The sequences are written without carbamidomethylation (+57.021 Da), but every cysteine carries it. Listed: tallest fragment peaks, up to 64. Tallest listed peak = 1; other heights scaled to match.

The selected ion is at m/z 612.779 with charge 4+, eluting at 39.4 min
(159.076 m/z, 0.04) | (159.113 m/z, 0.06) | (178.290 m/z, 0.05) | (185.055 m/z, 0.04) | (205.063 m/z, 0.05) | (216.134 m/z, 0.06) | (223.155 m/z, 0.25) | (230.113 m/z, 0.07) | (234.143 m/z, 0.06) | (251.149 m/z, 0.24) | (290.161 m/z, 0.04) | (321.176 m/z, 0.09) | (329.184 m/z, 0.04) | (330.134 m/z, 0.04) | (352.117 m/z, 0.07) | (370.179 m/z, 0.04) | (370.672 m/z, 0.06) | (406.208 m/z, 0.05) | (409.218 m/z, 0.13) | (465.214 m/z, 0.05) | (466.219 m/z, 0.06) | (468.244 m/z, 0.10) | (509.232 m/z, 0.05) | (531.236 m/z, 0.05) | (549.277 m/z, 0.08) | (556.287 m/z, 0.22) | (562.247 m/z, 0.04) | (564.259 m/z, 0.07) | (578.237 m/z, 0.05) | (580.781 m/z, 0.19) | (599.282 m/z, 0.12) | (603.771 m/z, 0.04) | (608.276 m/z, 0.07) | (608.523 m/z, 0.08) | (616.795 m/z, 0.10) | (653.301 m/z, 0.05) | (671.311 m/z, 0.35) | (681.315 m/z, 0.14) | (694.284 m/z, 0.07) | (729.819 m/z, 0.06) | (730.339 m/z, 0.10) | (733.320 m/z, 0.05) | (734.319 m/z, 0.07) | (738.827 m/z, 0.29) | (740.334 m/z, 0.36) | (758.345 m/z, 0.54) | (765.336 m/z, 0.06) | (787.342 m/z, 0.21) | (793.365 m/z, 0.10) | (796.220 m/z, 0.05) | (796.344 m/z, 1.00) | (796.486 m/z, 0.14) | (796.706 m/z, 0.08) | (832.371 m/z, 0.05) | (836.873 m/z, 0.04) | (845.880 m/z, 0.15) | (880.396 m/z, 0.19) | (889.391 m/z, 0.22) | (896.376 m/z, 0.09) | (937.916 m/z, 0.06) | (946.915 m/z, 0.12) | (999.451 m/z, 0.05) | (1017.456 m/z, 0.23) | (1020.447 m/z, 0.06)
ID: HITGFDSVDDESKHSGHMFSSK (prob. 99%)
Modifications: none
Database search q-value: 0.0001
From protein: AMP deaminase 1 (Ampd1, Q3V1D3)
Observed mass: 2447.087 Da
Peaks accounted for: 159.076 -> int(TG); 216.134 -> y_2-H2O; 223.155 -> a_2; 234.143 -> y_2; 251.149 -> b_2; 321.176 -> y_3; 370.672 -> b_7-H2O 2+; 409.218 -> b_4; 468.244 -> y_4; 509.232 -> y_9 2+; 531.236 -> y_14 3+; 556.287 -> b_5; 564.259 -> y_15 3+; 599.282 -> y_5; 608.276 -> precursor-H2O 4+; 608.523 -> precursor-NH3 4+; 616.795 -> y_11 2+; 653.301 -> b_6-H2O; 671.311 -> b_6; 681.315 -> y_12 2+; 729.819 -> y_13-H2O 2+; 733.320 -> y_20 3+; 738.827 -> y_13 2+; 740.334 -> b_7-H2O; 758.345 -> b_7; 787.342 -> y_14-H2O 2+; 793.365 -> y_7; 796.344 -> y_14 2+; 836.873 -> y_15-H2O 2+; 845.880 -> y_15 2+; 880.396 -> y_8; 889.391 -> y_16 2+; 999.451 -> y_9-H2O; 1017.456 -> y_9; 1020.447 -> y_18 2+

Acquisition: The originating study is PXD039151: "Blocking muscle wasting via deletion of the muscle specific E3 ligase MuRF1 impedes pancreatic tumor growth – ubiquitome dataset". The sample originates from Mus musculus. Sample details: material: tibialis anterior muscle (pooled); extract: diGly (K-ε-GG) ubiquitin remnant peptide enrichment. The proteins underwent trypsin digestion. Acquired on Orbitrap Fusion Lumos with HCD.